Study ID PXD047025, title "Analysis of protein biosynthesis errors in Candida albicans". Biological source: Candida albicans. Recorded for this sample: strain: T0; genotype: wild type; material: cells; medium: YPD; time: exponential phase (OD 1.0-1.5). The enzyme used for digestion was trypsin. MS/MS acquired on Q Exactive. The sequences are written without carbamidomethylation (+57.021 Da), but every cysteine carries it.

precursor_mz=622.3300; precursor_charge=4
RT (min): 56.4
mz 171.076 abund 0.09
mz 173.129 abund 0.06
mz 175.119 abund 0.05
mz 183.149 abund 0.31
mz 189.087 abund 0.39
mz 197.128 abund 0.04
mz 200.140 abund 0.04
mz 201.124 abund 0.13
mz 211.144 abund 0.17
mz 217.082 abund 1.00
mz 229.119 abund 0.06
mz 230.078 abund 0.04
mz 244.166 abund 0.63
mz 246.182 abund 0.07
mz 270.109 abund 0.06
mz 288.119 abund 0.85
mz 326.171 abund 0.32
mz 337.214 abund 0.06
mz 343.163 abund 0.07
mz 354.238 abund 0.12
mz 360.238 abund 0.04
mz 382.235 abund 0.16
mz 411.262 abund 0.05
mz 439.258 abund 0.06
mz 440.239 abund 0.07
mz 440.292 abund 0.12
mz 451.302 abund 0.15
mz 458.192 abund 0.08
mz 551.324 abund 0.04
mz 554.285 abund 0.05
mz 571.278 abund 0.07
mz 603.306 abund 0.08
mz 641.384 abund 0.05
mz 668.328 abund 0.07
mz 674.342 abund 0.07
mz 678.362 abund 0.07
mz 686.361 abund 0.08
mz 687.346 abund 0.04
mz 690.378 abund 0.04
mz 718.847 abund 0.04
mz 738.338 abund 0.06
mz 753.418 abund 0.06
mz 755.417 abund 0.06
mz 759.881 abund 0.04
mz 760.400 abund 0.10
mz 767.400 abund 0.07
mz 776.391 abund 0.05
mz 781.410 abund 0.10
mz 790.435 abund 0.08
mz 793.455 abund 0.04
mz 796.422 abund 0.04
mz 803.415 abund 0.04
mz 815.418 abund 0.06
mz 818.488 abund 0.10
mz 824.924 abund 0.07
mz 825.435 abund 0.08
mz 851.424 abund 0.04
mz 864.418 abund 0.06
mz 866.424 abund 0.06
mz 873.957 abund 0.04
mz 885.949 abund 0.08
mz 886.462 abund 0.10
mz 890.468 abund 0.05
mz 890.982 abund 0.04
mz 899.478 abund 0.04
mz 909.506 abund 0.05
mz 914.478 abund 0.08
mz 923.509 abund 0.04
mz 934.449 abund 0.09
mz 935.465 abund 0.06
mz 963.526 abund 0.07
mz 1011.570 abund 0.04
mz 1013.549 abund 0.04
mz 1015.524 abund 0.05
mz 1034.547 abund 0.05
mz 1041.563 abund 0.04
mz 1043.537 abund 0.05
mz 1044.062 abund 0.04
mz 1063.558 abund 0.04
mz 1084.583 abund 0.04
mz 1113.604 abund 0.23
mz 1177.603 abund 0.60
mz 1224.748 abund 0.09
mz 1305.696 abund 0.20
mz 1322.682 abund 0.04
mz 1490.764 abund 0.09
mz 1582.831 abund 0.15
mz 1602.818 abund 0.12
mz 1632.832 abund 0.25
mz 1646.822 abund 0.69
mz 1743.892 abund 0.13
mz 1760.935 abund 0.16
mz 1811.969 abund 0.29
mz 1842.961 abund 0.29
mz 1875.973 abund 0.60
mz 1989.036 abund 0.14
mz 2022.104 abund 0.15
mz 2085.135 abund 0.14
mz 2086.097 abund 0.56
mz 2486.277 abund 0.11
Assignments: {"244.166": "y2 +PK", "818.488": "y7", "1177.603": "y10 +PM(ox)D", "1305.696": "y11 +K", "1760.935": "y15", "1875.973": "y16 +D", "1989.036": "y17 +L", "2086.097": "y18 +P", "217.082": "b2 +SE", "288.119": "b3 +A", "551.324": "y5-NH3", "1113.604": "y10-CH4SO", "815.418": "y14-H2O(2+)", "1811.969": "y16-CH4SO", "2022.104": "y18-CH4SO", "1034.547": "y18-H2O(2+)", "270.109": "b3-H2O", "189.087": "a2", "183.149": "int. LP-CO", "197.128": "int. PV", "211.144": "int. LP", "229.119": "int. LD", "230.078": "int. DN", "326.171": "int. PLD", "343.163": "int. LDN", "439.258": "int. LPLD", "554.285": "int. PLDLD", "668.328": "int. PLDLDN"}
Peptide call: SEALPLDLDNIKPM(ox)DHLQPVPK (confidence 99%)
Modified residues: oxidation on M14 | Chemical formula: C110H180N28O35S | Calculated monoisotopic mass: 2485.2887 Da | Error: +0.9 ppm | Explained intensity: 55% | Bond coverage: 10 of 21 | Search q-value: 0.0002 | Source protein: Respiratory growth induced protein 1 (RGI1, Q59KG2) | Protein positions: 9-30 | Species: Candida albicans | Order taken from the database: S1-E2, L8-I11, P13-D15, H16-V20, P21-K22
Likely interfering peptide: VTIGNAHDDLIHDAVLDYYGKR/4 at m/z 622.07, with y1 175.119, b2 201.124, y3 360.238, y5 686.361, y7 914.478, y9 1084.583